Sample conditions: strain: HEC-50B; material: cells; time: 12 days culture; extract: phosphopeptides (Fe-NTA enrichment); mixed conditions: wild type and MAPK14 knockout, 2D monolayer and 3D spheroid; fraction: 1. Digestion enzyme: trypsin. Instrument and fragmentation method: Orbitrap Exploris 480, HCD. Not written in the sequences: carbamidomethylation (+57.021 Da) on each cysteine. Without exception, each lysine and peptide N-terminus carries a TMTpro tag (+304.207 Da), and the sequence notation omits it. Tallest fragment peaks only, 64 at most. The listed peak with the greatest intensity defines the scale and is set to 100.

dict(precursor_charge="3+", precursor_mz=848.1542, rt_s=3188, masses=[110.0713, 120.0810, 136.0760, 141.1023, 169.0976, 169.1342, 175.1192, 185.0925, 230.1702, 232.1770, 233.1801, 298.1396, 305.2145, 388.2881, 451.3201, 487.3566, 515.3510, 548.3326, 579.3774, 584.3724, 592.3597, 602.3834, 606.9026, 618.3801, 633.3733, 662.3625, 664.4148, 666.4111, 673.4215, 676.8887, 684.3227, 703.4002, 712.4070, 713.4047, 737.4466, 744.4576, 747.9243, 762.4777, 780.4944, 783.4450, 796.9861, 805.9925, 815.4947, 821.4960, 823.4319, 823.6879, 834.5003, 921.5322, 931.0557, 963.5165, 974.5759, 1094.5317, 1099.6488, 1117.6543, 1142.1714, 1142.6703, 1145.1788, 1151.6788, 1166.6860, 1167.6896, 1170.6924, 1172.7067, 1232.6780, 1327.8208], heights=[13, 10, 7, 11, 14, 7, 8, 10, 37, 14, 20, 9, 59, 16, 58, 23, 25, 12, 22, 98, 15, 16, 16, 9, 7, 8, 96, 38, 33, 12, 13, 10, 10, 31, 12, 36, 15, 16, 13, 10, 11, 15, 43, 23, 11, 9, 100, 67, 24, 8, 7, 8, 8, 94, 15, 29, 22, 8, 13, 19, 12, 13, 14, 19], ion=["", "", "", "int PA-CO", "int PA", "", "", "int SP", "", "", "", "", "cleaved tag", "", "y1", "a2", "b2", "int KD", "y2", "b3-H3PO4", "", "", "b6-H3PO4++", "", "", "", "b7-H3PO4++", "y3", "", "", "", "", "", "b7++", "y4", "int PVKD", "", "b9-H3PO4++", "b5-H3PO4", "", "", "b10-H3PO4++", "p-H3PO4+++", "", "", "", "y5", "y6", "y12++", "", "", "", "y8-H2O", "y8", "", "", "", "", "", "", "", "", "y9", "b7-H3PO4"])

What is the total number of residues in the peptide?
Number of residues: 15.

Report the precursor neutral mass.
Using (m/z − 1.00728) × 3, the mass is 2541.441 Da.

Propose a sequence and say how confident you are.
PIS[+79.9663]PVKDPVSPASQK 99%

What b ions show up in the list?
b2 and b7.

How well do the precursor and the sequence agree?
By calculation the m/z is 848.1536, which means an error of +0.7 ppm.